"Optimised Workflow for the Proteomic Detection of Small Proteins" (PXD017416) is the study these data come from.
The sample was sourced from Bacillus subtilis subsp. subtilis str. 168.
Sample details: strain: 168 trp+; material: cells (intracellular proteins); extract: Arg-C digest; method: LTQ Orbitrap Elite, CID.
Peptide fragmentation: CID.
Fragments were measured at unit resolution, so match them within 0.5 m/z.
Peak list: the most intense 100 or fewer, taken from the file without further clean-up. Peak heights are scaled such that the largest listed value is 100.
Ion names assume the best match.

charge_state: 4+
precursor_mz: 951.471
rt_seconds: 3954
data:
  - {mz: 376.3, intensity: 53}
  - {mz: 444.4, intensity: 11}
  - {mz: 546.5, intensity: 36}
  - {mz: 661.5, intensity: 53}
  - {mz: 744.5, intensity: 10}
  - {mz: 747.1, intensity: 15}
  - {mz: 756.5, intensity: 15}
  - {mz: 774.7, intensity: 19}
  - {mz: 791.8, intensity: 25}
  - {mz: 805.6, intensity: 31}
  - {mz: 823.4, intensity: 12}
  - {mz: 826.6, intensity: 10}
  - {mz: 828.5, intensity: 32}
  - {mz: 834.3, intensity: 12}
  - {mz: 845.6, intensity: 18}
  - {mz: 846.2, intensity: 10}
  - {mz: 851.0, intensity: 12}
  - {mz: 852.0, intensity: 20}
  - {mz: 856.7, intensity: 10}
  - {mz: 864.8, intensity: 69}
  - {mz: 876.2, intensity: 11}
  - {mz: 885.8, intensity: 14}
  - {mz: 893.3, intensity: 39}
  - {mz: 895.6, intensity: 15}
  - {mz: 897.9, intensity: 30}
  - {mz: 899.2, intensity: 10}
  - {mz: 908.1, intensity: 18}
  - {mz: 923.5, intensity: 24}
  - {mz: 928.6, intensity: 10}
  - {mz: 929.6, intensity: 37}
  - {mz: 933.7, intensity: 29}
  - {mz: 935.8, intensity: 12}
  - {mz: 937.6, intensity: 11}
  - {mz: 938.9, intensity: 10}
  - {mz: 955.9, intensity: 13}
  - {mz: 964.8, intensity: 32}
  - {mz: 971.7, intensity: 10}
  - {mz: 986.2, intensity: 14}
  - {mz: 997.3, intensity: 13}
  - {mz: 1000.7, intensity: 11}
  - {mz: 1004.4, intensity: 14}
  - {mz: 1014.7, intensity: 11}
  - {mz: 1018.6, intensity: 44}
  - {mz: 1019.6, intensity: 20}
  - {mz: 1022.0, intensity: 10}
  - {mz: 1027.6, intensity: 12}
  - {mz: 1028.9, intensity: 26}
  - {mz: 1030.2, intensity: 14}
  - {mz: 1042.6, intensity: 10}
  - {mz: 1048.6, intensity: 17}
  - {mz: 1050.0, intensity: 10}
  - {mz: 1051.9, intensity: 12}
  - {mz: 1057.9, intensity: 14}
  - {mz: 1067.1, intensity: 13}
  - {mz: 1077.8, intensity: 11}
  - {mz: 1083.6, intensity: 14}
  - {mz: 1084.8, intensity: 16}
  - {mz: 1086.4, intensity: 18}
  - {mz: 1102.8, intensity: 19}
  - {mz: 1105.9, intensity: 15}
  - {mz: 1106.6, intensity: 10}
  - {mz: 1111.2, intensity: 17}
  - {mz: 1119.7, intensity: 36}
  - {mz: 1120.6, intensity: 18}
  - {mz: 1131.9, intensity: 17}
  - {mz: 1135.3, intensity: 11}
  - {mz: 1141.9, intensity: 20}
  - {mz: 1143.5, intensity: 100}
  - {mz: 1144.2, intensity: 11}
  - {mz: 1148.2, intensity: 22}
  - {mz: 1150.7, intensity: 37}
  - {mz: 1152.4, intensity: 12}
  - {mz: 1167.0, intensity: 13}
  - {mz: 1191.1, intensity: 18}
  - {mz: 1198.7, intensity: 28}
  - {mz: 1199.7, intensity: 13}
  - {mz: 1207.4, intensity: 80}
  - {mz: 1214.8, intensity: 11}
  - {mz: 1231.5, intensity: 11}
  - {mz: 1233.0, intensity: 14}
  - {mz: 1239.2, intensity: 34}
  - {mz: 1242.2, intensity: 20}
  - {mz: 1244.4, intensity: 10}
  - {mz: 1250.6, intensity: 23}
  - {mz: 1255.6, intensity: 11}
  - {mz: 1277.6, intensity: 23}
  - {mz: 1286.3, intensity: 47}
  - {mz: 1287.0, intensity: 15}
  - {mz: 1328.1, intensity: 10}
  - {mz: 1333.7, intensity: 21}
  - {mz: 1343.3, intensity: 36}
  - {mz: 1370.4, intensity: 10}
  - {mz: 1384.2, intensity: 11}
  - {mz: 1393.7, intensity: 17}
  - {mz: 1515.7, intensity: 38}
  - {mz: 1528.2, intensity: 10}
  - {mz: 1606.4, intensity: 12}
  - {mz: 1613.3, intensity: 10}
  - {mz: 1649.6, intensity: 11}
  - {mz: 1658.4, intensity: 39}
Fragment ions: y3 376.3, y5 546.5, y6 661.5, y7-18 756.5, b9 828.5, b17^2 864.8, b18-18^2 899.2, b18^2 908.1, a10 928.6, b19^2 964.8, y9 1018.6, y9 iso1 1019.6, b20^2 1028.9, b21^2 1086.4, y20^2 1102.8, y10 1119.7, y10 iso1 1120.6, b22^2 1150.7, b23^2 1207.4, b25^2 1286.3, b29^2 1515.7
Possible peptides:
1. VVQAGNTGTQDKATDLQSIQDEISALTDEIDGISNR: 99%
Modifications: none | Molecular formula: C156H260N46O64 | Calculated mass: 3801.8504 Da | Matched intensity: 34% | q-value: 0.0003 | Neutral mass: 3801.855 Da | Order taken from the database: V1-T9, Q10-L16, S24-A25, D28-E29, G32-I33, S34-R36